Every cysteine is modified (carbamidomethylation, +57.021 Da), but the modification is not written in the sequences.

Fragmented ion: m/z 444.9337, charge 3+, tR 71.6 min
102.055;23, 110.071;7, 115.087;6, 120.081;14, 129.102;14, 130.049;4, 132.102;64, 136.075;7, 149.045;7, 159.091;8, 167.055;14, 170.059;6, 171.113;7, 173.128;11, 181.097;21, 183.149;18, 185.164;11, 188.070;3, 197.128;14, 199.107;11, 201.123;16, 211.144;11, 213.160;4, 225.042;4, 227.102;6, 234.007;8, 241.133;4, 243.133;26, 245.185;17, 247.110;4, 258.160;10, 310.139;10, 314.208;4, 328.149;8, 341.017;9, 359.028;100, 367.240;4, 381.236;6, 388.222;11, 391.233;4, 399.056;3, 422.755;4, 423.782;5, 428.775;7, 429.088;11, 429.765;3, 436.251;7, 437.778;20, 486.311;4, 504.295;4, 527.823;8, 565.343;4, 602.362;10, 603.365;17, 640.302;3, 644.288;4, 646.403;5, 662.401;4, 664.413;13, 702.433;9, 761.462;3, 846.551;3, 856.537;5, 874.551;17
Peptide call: VLKHSVPLPTEL
Match probability: 99%
Calculated mass: 1331.7813 Da | Error: -1.5 ppm | Matched intensity: 35% | Protein's organism: Homo sapiens | Termini: one end was not made by the enzyme | Order taken from the database: V1-L2, K3-S5, P9-E11
Fragment ions: 132.102 = y(1) | 243.133 = y(2)-H2O | 102.055 = imm(E) | 437.778 = b(8) 2+ | 874.551 = b(8) | 664.413 = b(6) | 185.164 = a(2) | 310.139 = int PTE-H2O | 527.823 = b(10)-H2O 2+ | 328.149 = int PTE | 428.775 = b(8)-H2O 2+ | 110.071 = imm(H) | 381.236 = b(7) 2+ | 856.537 = b(8)-H2O | 646.403 = b(6)-H2O | 565.343 = b(5) | 213.160 = b(2) | 846.551 = a(8) | 761.462 = b(7)

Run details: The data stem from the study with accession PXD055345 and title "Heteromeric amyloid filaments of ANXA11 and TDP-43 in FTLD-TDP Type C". This one is from Homo sapiens. Sample details: material: prefrontal cortex, sarkosyl-insoluble filament extract; clinical group: FTLD-TDP type C; extract: sarkosyl-insoluble, chymotrypsin digest; fraction: 1. Digest: chymotrypsin. MS2 spectra: HCD, acquired on Q Exactive Plus.